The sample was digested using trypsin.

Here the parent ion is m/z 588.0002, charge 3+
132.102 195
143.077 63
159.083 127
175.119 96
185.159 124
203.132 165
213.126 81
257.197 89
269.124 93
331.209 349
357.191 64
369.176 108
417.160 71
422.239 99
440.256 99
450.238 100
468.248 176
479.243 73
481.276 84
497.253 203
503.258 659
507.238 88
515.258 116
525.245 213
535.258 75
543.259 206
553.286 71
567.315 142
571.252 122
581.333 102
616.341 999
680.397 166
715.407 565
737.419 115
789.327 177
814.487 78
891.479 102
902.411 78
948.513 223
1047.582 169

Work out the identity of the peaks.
{"y1": 175.119, "int. GPN": 269.124, "y3": 331.209, "b4": 369.176, "b5-H2O": 450.238, "b5": 468.248, "y5": 503.258, "b6": 567.315, "int. PDVVIG": 581.333, "y6": 616.341, "b7": 680.397, "y7": 715.407, "b8": 737.419, "y8": 814.487, "b10": 948.513, "b11": 1047.582}

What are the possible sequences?
VGPDVVIGPNVVIGDGVR (99%)

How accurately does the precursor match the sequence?
Taking 588.0001 as the calculated m/z, the error equals +0.2 ppm.

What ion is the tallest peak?
Peak m/z 616.341 -> y6: the last 6 residues (IGDGVR), charge 1+.